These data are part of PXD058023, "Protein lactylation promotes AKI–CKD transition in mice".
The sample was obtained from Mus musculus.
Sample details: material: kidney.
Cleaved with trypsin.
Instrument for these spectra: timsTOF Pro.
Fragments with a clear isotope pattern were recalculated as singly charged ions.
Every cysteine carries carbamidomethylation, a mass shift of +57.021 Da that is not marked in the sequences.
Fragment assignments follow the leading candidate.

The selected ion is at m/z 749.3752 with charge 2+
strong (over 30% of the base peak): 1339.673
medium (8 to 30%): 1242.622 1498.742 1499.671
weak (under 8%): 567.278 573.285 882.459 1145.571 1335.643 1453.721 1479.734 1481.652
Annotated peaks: 573.285: y9²⁺; 1145.571: y9; 1242.622: y10; 1339.673: y11
Leading candidate: GTPPPSDQEK(lac)ELK
How sure: very low
Also possible: GTPPPSDQEKELK(lac), very low